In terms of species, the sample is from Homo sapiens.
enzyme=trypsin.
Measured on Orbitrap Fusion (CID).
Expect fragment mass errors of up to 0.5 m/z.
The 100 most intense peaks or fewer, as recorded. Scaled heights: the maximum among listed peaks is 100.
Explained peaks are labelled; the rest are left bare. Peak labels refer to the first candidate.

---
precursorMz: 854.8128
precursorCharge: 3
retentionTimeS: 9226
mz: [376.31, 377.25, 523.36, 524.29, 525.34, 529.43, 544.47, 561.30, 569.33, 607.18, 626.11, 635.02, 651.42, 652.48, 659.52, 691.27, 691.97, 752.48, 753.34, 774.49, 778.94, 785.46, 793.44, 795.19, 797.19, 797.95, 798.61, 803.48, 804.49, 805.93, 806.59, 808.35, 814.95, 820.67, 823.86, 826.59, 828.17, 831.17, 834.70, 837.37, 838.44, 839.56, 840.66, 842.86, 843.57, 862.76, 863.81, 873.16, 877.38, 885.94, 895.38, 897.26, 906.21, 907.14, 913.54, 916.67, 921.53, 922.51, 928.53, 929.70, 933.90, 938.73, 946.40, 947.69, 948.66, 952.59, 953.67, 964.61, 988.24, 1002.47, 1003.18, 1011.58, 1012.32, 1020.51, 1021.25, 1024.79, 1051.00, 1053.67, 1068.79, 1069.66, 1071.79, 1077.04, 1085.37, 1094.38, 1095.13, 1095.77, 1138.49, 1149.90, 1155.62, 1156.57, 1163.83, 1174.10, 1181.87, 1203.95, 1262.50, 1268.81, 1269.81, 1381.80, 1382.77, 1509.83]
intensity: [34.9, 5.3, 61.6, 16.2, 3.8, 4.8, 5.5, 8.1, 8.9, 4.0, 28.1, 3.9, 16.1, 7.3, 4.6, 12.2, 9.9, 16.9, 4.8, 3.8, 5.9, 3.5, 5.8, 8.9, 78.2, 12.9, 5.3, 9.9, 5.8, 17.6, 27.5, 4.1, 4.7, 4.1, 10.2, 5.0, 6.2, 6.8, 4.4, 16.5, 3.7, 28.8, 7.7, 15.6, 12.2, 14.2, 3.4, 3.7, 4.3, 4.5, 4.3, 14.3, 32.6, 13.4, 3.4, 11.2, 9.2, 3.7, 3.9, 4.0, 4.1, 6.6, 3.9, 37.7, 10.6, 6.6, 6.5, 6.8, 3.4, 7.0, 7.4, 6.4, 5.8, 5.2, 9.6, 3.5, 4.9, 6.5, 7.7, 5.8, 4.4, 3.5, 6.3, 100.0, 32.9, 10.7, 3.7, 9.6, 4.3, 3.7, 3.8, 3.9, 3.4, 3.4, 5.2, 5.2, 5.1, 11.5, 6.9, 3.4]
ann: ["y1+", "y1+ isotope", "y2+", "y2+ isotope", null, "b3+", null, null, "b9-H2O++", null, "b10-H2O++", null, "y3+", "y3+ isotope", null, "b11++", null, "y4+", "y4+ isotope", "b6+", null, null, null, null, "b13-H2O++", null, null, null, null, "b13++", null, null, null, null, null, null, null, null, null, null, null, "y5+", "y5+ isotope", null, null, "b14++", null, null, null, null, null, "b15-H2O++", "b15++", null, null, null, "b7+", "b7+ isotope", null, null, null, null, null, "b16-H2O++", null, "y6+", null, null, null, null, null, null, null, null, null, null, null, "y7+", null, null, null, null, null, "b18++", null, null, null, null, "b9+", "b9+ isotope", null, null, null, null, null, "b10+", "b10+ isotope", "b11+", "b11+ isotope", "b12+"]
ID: [TMT6plex]-EAVSSAFFSLLQTLSTQFK[TMT6plex] (confidence 0.99)
Monoisotopic mass: 2561.4147 Da | Precursor error: +0.7 ppm | Explained intensity: 57% | Taxon: Homo sapiens | Observed mass: 2561.417 Da | Order not shown by the fragments: E1-V3, S4-A6, F8-S9